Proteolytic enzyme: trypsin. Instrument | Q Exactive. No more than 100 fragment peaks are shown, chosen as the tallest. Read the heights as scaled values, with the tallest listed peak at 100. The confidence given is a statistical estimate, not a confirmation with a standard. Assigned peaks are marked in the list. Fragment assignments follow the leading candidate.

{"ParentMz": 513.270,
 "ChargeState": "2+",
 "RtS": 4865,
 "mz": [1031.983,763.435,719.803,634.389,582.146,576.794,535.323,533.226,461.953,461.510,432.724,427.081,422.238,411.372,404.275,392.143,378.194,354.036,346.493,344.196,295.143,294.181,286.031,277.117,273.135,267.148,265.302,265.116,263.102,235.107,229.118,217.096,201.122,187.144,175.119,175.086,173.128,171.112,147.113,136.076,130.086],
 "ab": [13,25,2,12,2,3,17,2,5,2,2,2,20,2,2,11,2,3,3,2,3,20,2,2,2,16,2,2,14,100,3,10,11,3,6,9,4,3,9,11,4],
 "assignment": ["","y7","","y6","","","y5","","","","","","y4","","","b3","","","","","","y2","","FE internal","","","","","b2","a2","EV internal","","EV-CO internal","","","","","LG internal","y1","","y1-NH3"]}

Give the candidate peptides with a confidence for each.
DFEVLGAFK (prob. 99%)

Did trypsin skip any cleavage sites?
None.

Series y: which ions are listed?
y1, y2, y4, y5, y6 and y7.